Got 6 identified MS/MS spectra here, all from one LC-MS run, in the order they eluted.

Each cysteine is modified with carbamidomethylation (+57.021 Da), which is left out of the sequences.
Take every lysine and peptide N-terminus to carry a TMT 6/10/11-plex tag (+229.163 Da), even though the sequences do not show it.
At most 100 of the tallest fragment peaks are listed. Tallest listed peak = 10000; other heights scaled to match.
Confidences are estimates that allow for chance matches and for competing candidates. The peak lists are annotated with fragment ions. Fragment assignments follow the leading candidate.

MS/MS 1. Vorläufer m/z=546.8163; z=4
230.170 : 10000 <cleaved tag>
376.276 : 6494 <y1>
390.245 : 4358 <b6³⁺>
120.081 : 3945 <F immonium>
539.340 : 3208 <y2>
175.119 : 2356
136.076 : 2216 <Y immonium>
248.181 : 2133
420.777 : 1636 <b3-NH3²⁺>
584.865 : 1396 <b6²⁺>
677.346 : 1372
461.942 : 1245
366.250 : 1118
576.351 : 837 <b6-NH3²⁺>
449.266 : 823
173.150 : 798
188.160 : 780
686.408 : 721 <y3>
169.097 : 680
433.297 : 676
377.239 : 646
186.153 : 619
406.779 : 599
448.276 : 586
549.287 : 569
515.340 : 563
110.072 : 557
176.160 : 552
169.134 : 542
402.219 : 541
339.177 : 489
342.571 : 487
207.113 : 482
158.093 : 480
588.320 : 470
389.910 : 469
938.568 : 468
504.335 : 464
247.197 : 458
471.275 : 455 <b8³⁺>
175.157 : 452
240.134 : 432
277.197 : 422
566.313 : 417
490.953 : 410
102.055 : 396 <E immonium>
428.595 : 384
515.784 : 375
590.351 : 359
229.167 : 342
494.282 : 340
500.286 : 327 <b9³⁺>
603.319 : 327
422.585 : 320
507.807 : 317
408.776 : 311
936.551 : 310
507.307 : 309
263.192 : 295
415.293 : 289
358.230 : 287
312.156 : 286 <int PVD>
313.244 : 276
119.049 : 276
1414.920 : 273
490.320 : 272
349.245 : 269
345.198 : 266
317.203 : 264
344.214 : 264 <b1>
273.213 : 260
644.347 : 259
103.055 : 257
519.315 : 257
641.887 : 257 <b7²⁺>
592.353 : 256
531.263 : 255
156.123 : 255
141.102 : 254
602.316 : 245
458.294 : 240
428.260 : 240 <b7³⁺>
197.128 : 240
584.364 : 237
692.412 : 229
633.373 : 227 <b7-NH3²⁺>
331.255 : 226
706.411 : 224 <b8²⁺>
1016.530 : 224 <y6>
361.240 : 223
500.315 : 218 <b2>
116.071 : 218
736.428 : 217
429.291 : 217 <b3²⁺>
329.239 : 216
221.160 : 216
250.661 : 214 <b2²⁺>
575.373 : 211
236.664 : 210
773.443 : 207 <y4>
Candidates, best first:
#1 NRKPVDNESFYK (secure)
Protein: J domain-containing protein (EMIHUDRAFT_198360, R1DEA1)
Species: Emiliania huxleyi
Order not shown by the fragments: P4-D6

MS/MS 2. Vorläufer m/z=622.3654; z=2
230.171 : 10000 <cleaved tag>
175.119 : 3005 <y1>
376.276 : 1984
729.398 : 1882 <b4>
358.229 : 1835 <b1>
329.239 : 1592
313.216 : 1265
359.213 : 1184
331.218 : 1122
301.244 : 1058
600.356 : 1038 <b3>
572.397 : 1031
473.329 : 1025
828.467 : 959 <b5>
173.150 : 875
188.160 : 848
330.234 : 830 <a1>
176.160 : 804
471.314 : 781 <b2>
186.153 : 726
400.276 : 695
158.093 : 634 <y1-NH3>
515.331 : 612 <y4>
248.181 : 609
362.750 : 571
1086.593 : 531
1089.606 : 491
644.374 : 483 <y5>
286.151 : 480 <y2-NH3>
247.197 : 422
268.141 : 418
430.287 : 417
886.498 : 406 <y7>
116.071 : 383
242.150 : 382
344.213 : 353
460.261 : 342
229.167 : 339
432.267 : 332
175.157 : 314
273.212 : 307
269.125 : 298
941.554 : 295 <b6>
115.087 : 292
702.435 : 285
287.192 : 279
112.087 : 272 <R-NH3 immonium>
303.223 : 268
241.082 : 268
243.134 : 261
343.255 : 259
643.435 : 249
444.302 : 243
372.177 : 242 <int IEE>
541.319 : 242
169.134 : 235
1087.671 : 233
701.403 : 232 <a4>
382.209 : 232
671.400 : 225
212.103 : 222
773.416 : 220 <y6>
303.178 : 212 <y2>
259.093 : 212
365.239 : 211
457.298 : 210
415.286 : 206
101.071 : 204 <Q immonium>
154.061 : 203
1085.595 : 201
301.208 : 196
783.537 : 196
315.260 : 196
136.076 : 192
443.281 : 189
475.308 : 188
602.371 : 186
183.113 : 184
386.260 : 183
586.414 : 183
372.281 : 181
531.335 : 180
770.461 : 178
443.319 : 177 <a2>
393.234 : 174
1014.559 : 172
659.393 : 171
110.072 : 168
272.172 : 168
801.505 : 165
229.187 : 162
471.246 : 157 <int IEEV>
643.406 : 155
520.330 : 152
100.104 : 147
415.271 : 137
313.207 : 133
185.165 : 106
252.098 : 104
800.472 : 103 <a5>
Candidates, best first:
#1 QIEEVLQR (secure)
Protein: Uncharacterized protein (EHUX00137_LOCUS30028, A0A6V2TI02)
Species: Emiliania huxleyi
Order not shown by the fragments: none

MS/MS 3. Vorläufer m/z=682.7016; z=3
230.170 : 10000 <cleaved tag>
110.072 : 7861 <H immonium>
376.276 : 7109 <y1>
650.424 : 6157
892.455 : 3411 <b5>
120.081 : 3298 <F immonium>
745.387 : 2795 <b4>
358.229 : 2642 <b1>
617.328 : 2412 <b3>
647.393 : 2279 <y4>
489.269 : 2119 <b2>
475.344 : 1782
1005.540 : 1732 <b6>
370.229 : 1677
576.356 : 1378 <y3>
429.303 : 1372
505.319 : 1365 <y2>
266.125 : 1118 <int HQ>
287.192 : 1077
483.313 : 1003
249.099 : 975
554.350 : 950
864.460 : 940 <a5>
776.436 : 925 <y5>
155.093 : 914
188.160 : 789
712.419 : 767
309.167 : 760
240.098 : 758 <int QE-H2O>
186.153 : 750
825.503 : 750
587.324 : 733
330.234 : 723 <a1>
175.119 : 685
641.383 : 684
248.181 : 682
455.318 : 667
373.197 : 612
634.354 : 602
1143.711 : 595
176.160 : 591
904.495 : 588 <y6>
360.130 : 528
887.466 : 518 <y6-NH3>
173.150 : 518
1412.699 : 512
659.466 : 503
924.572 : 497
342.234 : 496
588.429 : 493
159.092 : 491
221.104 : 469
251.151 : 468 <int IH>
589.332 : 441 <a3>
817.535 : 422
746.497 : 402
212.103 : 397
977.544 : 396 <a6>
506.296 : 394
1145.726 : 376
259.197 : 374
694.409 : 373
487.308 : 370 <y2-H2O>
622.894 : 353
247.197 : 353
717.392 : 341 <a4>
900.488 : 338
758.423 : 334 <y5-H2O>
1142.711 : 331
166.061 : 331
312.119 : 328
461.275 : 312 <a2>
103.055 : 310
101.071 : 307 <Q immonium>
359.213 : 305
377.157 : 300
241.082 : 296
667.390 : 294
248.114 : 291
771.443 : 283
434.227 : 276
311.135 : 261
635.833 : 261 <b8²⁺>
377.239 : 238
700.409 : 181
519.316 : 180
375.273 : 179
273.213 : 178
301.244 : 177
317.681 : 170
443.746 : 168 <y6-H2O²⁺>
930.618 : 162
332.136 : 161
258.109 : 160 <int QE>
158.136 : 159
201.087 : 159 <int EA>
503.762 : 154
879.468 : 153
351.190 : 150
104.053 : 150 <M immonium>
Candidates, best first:
#1 QMQQFIHQEAAEK (secure)
Order not shown by the fragments: none
Likely interfering peptide: ELDIAEHEM(ox)PGLM(ox)AAR, charge 3, m/z 682.01; its peaks: y1 175.119, b3 587.324, b4 700.409, b5 771.443, b6 900.488

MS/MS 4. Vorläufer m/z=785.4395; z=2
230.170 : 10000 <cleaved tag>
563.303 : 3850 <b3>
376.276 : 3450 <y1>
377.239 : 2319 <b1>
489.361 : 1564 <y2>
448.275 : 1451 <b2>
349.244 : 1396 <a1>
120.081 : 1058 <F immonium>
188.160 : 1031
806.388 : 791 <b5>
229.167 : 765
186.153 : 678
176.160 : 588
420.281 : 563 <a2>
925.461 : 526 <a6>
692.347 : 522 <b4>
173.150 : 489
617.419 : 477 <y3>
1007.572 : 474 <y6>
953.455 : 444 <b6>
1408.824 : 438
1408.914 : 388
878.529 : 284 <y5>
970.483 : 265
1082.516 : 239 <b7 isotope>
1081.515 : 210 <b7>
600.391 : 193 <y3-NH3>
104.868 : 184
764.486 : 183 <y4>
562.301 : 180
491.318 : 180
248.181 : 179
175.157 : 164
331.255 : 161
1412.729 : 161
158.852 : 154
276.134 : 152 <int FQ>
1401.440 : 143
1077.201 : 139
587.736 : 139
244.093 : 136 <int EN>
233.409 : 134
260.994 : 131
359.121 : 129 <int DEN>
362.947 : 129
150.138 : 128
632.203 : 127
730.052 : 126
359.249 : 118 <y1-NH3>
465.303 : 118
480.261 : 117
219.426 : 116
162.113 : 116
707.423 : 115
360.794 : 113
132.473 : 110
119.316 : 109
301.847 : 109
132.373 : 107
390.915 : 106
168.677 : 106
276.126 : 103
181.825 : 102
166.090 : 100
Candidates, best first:
#1 FADENFQLK (secure)
Order not shown by the fragments: none

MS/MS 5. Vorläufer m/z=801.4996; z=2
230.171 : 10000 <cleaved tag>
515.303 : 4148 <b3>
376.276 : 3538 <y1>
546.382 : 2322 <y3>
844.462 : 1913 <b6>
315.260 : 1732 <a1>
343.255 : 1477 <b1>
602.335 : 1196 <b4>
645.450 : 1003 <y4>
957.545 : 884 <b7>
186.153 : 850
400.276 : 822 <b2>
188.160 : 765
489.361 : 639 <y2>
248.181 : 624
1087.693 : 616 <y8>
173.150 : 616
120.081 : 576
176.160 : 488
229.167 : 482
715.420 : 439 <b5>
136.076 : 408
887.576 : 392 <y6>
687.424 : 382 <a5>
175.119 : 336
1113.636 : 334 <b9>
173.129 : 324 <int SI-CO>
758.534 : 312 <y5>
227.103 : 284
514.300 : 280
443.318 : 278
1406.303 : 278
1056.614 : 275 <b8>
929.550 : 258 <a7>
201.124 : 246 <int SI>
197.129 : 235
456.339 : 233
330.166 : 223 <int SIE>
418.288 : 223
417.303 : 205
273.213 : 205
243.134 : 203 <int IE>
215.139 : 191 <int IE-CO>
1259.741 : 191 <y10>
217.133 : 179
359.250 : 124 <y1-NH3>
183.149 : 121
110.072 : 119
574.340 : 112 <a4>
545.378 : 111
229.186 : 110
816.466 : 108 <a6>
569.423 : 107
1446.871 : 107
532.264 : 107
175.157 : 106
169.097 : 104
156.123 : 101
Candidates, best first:
#1 IGDSIEIVGLK (secure)
Protein: Elongation factor Tu (tufA, H9LTD1)
Species: Emiliania huxleyi
Order not shown by the fragments: none

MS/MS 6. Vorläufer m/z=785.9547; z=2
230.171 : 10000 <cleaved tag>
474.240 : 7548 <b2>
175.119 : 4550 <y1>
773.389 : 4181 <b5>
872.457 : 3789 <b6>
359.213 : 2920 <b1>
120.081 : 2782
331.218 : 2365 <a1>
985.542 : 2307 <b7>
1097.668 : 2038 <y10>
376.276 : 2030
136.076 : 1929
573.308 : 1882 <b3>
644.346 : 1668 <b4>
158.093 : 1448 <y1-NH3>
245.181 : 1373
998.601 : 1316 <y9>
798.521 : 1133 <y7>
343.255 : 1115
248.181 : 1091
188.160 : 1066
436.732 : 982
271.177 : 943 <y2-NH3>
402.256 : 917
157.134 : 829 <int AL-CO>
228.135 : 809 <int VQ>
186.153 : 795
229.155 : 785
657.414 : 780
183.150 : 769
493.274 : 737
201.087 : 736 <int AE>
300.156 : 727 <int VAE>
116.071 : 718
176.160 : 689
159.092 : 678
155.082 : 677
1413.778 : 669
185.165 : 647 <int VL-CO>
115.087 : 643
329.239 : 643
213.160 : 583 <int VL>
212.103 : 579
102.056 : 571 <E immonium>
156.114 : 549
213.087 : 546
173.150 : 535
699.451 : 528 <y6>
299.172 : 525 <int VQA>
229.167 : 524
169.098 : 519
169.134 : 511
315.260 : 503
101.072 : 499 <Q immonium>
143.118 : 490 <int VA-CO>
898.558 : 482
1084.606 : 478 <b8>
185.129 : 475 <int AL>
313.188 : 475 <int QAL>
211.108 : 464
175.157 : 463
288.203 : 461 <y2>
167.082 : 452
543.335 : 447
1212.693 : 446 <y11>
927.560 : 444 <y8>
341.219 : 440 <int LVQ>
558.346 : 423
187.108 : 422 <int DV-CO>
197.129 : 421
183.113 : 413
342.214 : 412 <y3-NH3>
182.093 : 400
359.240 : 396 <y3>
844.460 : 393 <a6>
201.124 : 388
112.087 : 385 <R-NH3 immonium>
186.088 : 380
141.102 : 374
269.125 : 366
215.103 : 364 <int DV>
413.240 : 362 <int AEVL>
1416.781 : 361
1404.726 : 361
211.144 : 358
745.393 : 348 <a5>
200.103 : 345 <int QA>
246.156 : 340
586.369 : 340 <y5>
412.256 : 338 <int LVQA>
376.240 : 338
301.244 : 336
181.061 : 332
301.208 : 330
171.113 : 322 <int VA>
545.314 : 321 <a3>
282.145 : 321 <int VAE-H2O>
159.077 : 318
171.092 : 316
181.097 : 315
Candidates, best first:
#1 EDVAEVLVQALR (secure)
Order not shown by the fragments: none

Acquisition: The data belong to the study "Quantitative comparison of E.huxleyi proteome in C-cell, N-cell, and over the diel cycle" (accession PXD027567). The sample was sourced from Emiliania huxleyi. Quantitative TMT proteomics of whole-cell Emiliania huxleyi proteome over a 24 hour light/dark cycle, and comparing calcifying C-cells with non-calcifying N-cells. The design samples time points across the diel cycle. The digest was prepared with trypsin. Spectra from Q Exactive HF, fragmentation method HCD.